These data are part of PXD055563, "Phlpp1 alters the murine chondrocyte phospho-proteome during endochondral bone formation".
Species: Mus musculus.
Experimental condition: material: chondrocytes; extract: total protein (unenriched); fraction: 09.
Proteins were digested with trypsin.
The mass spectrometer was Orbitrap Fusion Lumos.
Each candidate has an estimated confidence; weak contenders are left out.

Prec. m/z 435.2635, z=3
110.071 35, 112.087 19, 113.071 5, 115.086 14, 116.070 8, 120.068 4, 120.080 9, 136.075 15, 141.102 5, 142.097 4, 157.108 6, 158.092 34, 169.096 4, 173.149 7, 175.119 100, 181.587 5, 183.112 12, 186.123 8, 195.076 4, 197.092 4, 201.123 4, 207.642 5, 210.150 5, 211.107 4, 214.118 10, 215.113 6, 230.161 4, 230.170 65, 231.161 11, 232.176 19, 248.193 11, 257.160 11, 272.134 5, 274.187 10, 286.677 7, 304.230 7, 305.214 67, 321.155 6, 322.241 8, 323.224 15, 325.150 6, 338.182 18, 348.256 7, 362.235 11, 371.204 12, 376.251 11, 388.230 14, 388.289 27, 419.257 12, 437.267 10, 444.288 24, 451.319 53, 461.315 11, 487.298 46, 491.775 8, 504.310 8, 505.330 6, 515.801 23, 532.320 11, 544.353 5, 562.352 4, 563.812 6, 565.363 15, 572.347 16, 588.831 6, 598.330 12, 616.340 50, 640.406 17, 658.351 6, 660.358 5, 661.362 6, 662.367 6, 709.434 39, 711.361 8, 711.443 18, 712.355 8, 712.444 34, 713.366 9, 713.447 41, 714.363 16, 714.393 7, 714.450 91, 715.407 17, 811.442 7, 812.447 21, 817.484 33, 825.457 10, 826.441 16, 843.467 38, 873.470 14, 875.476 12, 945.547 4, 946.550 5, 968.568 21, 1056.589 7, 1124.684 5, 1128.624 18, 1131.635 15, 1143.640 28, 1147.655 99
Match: [+304.2071]-RQVEVNVR [secure]
Modified residues: a TMTpro tag on the N-terminus; Molecular formula: C49[13C]7H99N17[15N]2O16; Precursor mass error: -0.5 ppm; Backbone bonds with an ion: 7 of 7; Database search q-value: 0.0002; Organism: Mus musculus; Measured neutral mass: 1302.769 Da; Residues the ladder does not order: none
Assigned peaks:
ion	m/z
imm R-NH3	112.087
y1-H2O	157.108
y1-NH3	158.092
y1	175.119
b1 2+	231.161
y2-NH3	257.160
y2	274.187
b2-NH3 2+	286.677
cleaved tag	305.214
y3-NH3	371.204
y3	388.230
b1	461.315
y4	487.298
b6 2+	515.801
b2-NH3	572.347
y5-H2O	598.330
y5	616.340
y6	715.407
b4	817.484
y7-H2O	825.457
y7-NH3	826.441
y7	843.467